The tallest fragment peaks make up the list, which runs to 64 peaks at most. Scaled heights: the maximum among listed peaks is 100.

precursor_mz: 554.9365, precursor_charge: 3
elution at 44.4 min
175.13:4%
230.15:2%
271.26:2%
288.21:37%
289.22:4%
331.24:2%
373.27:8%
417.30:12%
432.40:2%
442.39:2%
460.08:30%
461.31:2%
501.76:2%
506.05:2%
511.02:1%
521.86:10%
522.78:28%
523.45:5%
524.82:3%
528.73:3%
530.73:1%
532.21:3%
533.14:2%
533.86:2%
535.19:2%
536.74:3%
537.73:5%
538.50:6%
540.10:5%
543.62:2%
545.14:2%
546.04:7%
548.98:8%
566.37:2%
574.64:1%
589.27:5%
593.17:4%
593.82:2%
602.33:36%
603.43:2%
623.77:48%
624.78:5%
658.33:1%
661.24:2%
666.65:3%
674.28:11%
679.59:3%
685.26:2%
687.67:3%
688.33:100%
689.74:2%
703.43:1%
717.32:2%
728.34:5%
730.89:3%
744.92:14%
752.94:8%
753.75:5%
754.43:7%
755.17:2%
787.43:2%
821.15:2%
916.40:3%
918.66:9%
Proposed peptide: (tmt)-TEERPC(cam)EDELR
Reliability: 0.99
Also possible: none in contention
Monoisotopic mass: 1661.7882 Da
Mass error: -0.3 ppm
Explained intensity: 64%
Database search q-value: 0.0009
Species: Paratrimastix pyriformis
Precursor neutral mass: 1661.788 Da
Ion assignments:
b_9(2+) 688.33
b_8(2+) 623.77
y_2 288.21
y_9(2+) 602.33
y_7(2+) or b_2 460.08
b_10(2+) 744.92
y_3 417.30
y_7 918.66
p-H2O(3+) 548.98
y_8(2+) 537.73
b_3 589.27
b_4-NH3 728.34
y_1 175.13
y_4 532.21
b_6(2+) 501.76
b_7(2+) 566.37

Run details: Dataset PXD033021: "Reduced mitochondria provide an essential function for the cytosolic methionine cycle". Sample: Paratrimastix pyriformis. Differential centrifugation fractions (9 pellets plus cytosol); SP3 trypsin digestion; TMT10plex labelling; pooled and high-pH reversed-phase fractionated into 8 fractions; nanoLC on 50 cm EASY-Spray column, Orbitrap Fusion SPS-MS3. Recorded for this sample: material: cells; tmt channels: differential centrifugation subcellular fractions (LOPIT). Protease for the digest: trypsin. Spectra from Orbitrap Fusion, fragmentation method CID. Fragment m/z values are accurate only to about 0.5.